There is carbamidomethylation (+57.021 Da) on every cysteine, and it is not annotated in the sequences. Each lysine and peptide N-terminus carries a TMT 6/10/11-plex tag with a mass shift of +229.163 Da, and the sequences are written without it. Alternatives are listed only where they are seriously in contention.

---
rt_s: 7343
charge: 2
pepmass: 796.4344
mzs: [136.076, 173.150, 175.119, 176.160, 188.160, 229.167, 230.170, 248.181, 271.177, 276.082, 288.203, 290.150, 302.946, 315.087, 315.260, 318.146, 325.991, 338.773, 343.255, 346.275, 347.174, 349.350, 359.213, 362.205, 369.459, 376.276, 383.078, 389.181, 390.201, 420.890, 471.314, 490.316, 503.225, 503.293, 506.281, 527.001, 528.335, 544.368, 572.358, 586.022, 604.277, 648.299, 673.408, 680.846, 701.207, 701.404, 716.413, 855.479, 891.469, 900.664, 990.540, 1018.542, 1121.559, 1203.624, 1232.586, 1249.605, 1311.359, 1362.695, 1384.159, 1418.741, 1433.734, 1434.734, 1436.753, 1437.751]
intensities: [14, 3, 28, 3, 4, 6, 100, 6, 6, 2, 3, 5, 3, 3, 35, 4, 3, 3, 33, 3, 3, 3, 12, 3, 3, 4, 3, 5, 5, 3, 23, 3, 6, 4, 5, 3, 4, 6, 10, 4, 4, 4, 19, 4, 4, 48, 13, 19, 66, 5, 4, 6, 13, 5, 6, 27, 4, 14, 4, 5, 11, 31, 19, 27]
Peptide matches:
1. IQTQ(+0.98)PGYANTLR	0.99
Molecular formula: C67[13C]4H115N18[15N]O22
Precursor error: -1.6 ppm
Bonds covered: 10 of 11
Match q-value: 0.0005
Observed mass: 1590.854 Da
Order not shown by the fragments: P5-G6
Peak labels:
175.119: y1
288.203: y2
503.293: y4
891.469: y8
1121.559: y10
343.255: b1
471.314: b2
572.358: b3
701.404: b4
855.479: b6
1018.542: b7
1203.624: b9
271.177: y2-NH3
1232.586: y11-NH3
315.260: a1
544.368: a3
673.408: a4
990.540: a7
318.146: int PGY
389.181: int PGYA
503.225: int PGYAN
604.277: int PGYANT
136.076: Imm-Y
230.170: cleaved tag

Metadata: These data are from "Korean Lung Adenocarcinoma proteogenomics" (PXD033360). The sample comes from Homo sapiens. Sample conditions: material: lung tissue; clinical group: never-smoker lung adenocarcinoma without EGFR or ALK alteration; extract: tryptic peptides, high-pH reversed-phase fraction, global proteome; fraction: 13. Protease for the digest: trypsin. The spectra come from Q Exactive, and fragmentation was by HCD.